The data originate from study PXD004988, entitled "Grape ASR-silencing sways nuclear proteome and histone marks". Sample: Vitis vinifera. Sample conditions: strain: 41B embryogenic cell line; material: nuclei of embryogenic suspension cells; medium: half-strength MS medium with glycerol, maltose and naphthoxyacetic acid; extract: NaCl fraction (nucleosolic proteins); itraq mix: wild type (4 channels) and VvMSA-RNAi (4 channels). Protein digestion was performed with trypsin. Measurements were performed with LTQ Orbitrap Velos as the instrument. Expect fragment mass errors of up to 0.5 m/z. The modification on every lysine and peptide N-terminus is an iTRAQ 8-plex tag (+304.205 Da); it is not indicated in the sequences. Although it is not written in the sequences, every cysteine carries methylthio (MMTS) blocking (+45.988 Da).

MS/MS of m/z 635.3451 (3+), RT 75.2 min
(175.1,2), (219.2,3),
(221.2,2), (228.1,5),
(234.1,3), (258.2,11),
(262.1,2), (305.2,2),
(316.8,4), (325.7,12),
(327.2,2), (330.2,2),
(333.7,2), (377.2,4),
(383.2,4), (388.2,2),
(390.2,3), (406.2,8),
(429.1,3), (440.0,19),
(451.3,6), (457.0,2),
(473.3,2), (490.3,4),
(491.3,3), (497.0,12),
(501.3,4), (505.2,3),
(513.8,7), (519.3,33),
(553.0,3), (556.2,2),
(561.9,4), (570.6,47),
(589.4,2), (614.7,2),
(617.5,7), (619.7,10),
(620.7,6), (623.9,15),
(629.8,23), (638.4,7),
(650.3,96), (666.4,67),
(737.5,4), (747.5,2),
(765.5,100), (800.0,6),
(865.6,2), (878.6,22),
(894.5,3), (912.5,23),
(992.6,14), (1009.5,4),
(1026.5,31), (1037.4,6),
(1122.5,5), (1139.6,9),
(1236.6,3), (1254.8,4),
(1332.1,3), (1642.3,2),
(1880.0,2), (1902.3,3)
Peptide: TLFVINFDPYNTR (very high, 99%)
Modifications: only the fixed ones
Calculated mass: 1903.0147 Da
Explained intensity: 82%
Fragment annotation:
m/z 765.5: b4
m/z 650.3: y5
m/z 666.4: b3
m/z 570.6: b7++ or y9++
m/z 519.3: b2
m/z 1026.5: y8
m/z 912.5: y7
m/z 629.8: precursor-H2O+++
m/z 878.6: b5
m/z 440.0: b5++
m/z 992.6: b6
m/z 497.0: b6++
m/z 325.7: y5++
m/z 258.2: y2-H2O
m/z 619.7: y10++ or b8-NH3++
m/z 1139.6: y9
m/z 406.2: b1
m/z 513.8: y8++
m/z 638.4: a3
m/z 1254.8: b8
m/z 1009.5: y8-NH3
m/z 383.2: y6++
m/z 501.3: b2-H2O
m/z 737.5: a4
m/z 390.2: y3
m/z 1236.6: b8-H2O
m/z 457.0: y7++
m/z 747.5: b4-H2O
m/z 865.6: b12++
m/z 175.1: y1